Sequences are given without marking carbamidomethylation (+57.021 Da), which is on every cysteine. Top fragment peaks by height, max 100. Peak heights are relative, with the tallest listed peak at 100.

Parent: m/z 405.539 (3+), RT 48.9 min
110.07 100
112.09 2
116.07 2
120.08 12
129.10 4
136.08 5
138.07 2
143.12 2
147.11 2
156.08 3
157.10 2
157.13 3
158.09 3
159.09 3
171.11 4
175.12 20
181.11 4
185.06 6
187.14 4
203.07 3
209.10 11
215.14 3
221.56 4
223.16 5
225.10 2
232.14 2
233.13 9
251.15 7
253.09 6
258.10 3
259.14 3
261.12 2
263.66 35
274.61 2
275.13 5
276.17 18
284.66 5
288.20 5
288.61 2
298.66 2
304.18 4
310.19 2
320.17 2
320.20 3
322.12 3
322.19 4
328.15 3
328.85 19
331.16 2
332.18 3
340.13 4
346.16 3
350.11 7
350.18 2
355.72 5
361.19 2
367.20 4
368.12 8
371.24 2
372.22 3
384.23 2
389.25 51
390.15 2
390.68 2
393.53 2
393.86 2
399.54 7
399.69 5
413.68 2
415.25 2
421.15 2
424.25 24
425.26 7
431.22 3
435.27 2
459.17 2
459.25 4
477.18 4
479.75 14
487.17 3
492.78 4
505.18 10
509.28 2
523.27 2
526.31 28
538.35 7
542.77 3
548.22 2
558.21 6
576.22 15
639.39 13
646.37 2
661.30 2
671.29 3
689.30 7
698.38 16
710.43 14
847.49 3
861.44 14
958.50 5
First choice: DDHHALHLTR (very strong)
Chemical formula: C51H79N19O16
Calculated mass: 1213.5952 Da
Intensity explained: 72%
Species: Homo sapiens
Order taken from the database: none
Ions assigned: 110.07 is imm(H), 112.09 is imm(R-NH3), 158.09 is y(1)-NH3, 175.12 is y(1), 181.11 is internal-HA-CO, 187.14 is internal-LT-CO, 203.07 is a(2), 209.10 is internal-HA, 215.14 is internal-LT, 223.16 is internal-LH-CO, 251.15 is internal-LH, 253.09 is b(4)++, 259.14 is y(2)-NH3, 263.66 is y(4)++, 275.13 is internal-HH, 276.17 is y(2), 288.61 is b(5)++, 320.20 is y(5)++, 322.19 is internal-HAL, 328.85 is y(8)+++, 340.13 is a(3), 346.16 is internal-HHA, 350.11 is b(3)-H2O, 355.72 is y(6)++, 367.20 is y(9)+++, 368.12 is b(3), 371.24 is y(3)-H2O, 372.22 is y(3)-NH3, 389.25 is y(3), 390.15 is internal-DHH, 399.54 is precursor-H2O+++, 413.68 is b(7)++, 415.25 is y(7)-H2O++, 424.25 is y(7)++, 435.27 is internal-ALHL, 459.25 is internal-HHAL, 477.18 is a(4), 487.17 is b(4)-H2O, 492.78 is y(8)++, 505.18 is b(4), 509.28 is y(4)-NH3, 526.31 is y(4), 548.22 is a(5), 558.21 is b(5)-H2O, 576.22 is b(5), 639.39 is y(5), 671.29 is b(6)-H2O, 689.30 is b(6), 710.43 is y(6), 847.49 is y(7)

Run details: Source organism: Homo sapiens. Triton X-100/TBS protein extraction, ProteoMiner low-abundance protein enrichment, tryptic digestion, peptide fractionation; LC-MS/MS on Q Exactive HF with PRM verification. Sample conditions: material: kidney tissue; method: LC-MS/MS, Q Exactive HF. Fragmentation used: HCD.